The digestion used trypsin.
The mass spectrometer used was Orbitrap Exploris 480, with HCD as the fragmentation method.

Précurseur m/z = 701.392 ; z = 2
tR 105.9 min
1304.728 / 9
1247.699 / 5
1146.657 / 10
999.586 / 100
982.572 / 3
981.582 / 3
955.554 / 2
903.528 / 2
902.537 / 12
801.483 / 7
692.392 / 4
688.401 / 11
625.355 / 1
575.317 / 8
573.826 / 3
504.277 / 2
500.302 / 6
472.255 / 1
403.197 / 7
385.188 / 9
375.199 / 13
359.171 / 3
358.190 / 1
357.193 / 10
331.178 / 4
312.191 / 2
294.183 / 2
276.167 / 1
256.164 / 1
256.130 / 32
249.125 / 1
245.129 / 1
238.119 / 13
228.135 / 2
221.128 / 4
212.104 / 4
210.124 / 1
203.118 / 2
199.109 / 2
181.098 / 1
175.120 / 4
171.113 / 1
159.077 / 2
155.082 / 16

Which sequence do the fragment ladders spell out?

For the precursor at m/z 701.392 in charge state 2+, the neutral mass is 1400.769 Da.

The y ions, taken from the C-terminus, build up from water plus a proton (19.018):
y1 175.120: +156.102 = R
y2 276.167: +101.047 = T
y4 504.277: +228.110 = perhaps D + L/I, or E + V, or M + P (order unknown)
y5 575.317: +71.040 = A
y6 688.401: +113.084 = L/I
y7 801.483: +113.082 = L/I
y8 902.537: +101.054 = T
y9 999.586: +97.049 = P
y10 1146.657: +147.071 = F
y11 1247.699: +101.042 = T
y12 1304.728: +57.029 = G
Final y -> MH+: 97.05 = P

Start at 1.007 (a proton) and follow the b series from the N-terminus:
b2 155.082: +154.075 = perhaps G + P (order unknown)
b3 256.130: +101.048 = T
b4 403.197: +147.067 = F

Sequence with mass gaps: PGTFPTLLA[228.110 Da]TR. Any L could be I.

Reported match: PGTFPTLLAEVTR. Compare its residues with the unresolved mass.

228.110 Da is EV, whose residues add up to 228.111.
The peptide's calculated mass is 1400.766 Da.

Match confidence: very strong
Matched peaks: {"155.082": "b2", "159.077": "internal GT", "171.113": "internal PT-CO", "175.120": "y1", "181.098": "internal PT-H2O", "199.109": "internal PT", "221.128": "internal TF-CO", "228.135": "a3", "238.119": "b3-H2O", "245.129": "internal FP", "249.125": "internal TF", "256.130": "b3", "276.167": "y2", "294.183": "internal PTL-H2O", "312.191": "internal PTL", "385.188": "b4-H2O", "403.197": "b4", "500.302": "y9(2+)", "504.277": "y4", "573.826": "y10(2+)", "575.317": "y5", "625.355": "internal PTLLAE", "688.401": "y6", "692.392": "prec-H2O(2+)", "801.483": "y7", "902.537": "y8", "981.582": "y9-H2O", "982.572": "y9-NH3", "999.586": "y9", "1146.657": "y10", "1247.699": "y11", "1304.728": "y12"}